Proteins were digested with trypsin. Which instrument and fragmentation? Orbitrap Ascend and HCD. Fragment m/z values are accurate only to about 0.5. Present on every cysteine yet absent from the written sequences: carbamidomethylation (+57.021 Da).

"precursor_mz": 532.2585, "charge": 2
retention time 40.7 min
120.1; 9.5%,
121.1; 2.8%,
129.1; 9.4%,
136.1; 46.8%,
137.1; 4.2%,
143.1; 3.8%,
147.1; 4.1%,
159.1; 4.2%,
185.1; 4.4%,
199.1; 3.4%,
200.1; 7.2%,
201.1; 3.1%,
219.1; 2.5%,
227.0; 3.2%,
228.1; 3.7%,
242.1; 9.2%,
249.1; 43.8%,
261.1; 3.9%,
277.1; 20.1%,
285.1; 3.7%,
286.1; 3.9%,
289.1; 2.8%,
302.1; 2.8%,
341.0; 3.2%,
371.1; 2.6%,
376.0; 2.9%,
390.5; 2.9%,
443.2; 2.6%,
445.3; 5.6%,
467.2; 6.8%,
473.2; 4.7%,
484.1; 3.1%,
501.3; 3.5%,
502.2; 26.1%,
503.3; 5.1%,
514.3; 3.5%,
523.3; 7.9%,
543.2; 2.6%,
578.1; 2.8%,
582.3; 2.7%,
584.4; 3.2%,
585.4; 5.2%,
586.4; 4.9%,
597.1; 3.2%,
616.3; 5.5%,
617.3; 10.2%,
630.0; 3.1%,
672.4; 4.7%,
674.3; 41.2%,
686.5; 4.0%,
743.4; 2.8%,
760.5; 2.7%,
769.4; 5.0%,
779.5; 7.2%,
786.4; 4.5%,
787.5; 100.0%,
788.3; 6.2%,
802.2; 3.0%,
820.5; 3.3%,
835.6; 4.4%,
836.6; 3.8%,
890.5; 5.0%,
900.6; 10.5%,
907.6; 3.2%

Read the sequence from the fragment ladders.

Charge 2+ and m/z 532.2585 put the neutral mass of the precursor at 1062.502 Da.

Reading the y ions from the C-terminus, with water plus a proton (19.018) as the start:
y ion 185.1: +166.1 = a gap, left open
y ion 242.1: +57.0 = G
y ion 371.1: +129.0 = E
y ion 502.2: +131.1 = M
y ion 617.3: +115.1 = D
y ion 674.3: +57.0 = G
y ion 787.5: +113.2 = L/I
y ion 900.6: +113.1 = L/I
From the final y ion to the full peptide (MH+): 162.9 = Y

Combined: YLLGDMEG(166.1 Da). These steps give only the mass of each gap. Any L could be I.

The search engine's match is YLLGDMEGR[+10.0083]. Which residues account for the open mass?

- R[+10.0083]: calculated 166.109, observed 166.1
The peptide's calculated mass is 1062.504 Da.

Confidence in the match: confident, 99%
Peak annotations: y1+ = 185.1, y2+ = 242.1, y3+ = 371.1, y4+ = 502.2, y5+ = 617.3, y6+ = 674.3, y7+ = 787.5, y8+ = 900.6, b2+ = 277.1, y7-H2O+ = 769.4, a2+ = 249.1, y4+ isotope = 503.3, y7+ isotope = 788.3